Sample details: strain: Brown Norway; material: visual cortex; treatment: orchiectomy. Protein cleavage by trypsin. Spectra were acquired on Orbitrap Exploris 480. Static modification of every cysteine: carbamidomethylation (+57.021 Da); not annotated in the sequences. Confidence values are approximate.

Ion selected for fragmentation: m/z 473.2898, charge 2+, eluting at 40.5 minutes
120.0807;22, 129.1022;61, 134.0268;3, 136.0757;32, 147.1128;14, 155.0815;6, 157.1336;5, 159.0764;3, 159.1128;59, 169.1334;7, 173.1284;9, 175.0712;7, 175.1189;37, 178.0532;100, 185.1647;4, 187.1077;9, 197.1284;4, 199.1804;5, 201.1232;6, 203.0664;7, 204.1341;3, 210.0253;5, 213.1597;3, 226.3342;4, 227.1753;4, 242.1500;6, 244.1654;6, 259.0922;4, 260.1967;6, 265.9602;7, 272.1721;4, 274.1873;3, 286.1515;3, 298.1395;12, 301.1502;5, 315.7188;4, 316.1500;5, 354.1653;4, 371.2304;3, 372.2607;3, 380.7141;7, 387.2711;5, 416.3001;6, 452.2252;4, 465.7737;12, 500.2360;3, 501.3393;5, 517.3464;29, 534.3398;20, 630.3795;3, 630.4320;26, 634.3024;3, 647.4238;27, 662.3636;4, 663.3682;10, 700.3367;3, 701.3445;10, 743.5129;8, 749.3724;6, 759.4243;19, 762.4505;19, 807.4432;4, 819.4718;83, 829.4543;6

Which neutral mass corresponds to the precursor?
Using (m/z − 1.00728) × 2, the mass is 944.565 Da.

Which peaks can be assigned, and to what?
{"175.1189": "y1", "416.3001": "y3", "517.3464": "y4", "630.4320": "y5", "315.7188": "y5^2+", "743.5129": "y6", "372.2607": "y6^2+", "203.0664": "b2", "316.1500": "b3", "298.1395": "b3-H2O", "175.0712": "a2"}

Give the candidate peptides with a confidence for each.
1. DSLLTLKR	0.99
Looks chimeric with: KGDIFLVR (2+, m/z 474.29): y2 274.1873, b3 301.1502, y3 387.2711, y4 534.3398, y5 647.4238, y6 762.4505, y7 819.4718